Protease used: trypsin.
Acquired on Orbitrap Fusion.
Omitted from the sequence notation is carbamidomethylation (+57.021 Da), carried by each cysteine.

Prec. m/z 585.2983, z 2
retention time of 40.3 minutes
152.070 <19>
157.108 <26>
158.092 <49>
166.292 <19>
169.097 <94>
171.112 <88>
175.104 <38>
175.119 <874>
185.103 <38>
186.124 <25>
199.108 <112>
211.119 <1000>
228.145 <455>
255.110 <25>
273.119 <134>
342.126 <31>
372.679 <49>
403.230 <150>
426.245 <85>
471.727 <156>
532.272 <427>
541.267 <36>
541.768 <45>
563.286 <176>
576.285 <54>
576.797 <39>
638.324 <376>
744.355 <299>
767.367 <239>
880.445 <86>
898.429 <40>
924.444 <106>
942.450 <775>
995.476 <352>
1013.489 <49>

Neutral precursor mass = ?
1168.582 Da = 2 × (m/z − 1.00728).

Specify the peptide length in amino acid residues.
Residue count: 10.

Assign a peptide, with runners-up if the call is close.
1. ARPTPDEIDR (99%)

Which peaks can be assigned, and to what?
175.12 [y1+]; 403.23 [y3+]; 532.27 [y4+]; 744.36 [y6+]; 372.68 [y6++]; 942.45 [y8+]; 471.73 [y8++]; 228.15 [b2+]; 426.25 [b4+]; 638.32 [b6+]; 767.37 [b7+]; 880.45 [b8+]; 995.48 [b9+]; 157.11 [y1-H2O+]; 158.09 [y1-NH3+]; 273.12 [y2-NH3+]; 924.44 [y8-H2O+]; 541.27 [y9-NH3++]; 211.12 [b2-NH3+]; 171.11 [PT-CO internal]; 199.11 [PT internal]; 541.77 [y9-NH3++ 13C]

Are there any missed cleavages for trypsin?
No missed cleavages.

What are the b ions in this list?
b2, b4, b6, b7, b8 and b9.

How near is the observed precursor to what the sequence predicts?
With a calculated m/z of 585.2991, the error comes to -1.4 ppm.

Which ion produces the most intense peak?
The ion at m/z 211.119 is b2-NH3+, corresponding to the first 2 residues (AR), charge 1+ after loss of ammonia.